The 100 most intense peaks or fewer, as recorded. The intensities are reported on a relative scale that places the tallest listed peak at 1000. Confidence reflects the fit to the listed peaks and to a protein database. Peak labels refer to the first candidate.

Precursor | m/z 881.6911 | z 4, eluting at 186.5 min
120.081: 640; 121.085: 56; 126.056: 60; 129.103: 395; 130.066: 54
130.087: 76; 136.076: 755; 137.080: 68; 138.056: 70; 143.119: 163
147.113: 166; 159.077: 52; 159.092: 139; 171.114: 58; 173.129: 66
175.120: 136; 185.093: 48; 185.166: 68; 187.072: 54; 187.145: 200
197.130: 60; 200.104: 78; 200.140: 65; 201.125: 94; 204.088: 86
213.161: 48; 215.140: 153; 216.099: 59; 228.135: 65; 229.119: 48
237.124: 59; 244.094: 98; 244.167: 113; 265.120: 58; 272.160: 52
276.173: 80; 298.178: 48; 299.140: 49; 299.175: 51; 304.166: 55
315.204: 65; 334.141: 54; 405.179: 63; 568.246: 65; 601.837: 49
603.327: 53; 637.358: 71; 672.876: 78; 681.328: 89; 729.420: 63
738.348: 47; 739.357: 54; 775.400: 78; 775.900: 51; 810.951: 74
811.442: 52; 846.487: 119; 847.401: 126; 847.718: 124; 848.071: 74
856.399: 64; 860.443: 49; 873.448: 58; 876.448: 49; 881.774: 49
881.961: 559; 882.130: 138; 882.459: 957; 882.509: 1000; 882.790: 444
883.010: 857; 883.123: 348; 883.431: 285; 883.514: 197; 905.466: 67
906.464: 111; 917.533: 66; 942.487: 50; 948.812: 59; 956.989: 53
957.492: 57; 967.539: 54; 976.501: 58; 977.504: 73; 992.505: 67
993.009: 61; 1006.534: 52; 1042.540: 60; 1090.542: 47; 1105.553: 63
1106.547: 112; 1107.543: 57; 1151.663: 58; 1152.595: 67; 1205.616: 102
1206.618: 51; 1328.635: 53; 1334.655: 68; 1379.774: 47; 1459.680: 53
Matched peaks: y3 +PKA (315.204), y9 (917.533), y15(2+) (775.400), y17(2+) +VA (860.443), y19(2+) +TY (992.505), b2 +GE (187.072), b3 +F (334.141), b4 +A (405.179), b5 +Y (568.246), b6 +I (681.328), b7 +G (738.348), y2-18 (200.140), y2-17 (201.125), y3-17 (298.178), a2 (159.077), int(EGG) (244.094), int(AVT) (272.160), int(PSAPHI) (603.327), immonium F (120.081), immonium Y (136.076), immonium F+i (121.085), immonium Y+i (137.080), y15(2+)+i (775.900), y19(2+)+i (993.009)
Top candidate: GEFAYIGPDGVTYAVTYVANEGGFQPSAPHIPKA [good]
Mods: none | Molecular formula: C163H235N39O49 | Calculated mass: 3522.7096 Da | Error: +7.3 ppm | Explained intensity: 22% | Cleavages seen: 11 of 33 | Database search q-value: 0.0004 | From protein: LCP18 (692371, O96052) | Order not shown by the fragments: G1-E2, P8-V15, T16-Y17, V18-A19, N20-Q25, P26-I31, P32-A34

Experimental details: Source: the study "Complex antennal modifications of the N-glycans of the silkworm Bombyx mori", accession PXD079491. Organism of origin: Bombyx mori. The study characterises the N-glycome and N-glycoproteome of the silkworm Bombyx mori larvae and pupae, including virus-susceptible and virus-resistant strains, and finds glucuronylated and phosphorylcholine-modified glycans. The deposited run is a HILIC-enriched tryptic glycopeptide sample used to identify which proteins carry these glycans. Sample conditions: extract: HILIC glycopeptide enrichment, trypsin in-solution digest. Digestion was done with trypsin. MS2 spectra: HCD, acquired on Q Exactive HF.